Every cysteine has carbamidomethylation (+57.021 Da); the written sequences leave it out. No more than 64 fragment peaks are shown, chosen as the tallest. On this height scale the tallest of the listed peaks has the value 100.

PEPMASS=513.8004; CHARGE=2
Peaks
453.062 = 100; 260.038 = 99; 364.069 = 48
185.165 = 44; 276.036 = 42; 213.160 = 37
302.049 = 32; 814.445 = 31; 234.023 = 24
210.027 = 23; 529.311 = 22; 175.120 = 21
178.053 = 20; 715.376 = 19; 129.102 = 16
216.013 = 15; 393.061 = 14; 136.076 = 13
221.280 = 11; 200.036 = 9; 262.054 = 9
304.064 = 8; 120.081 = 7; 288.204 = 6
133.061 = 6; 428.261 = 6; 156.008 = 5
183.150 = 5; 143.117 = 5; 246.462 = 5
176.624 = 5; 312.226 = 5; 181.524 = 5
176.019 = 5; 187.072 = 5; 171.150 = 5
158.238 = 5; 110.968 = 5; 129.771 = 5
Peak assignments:
175.120	y1
185.165	a2
213.160	b2
312.226	b3
428.261	y4
529.311	y5
715.376	y7
814.445	y8
ID: IVVADTPVGR - very strong
Elemental formula: C45H79N13O14
Error: -0.7 ppm
Matched intensity: 25%
Cleavages seen: 5 of 9
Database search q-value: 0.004
Order not shown by the fragments: I1-V2, A4-D5, P7-G9

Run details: Proteins were subjected to digestion with trypsin. Instrument: Orbitrap Fusion. Peaks come from MaxQuant's processed lists, in which most multiply charged fragments are given as 1+.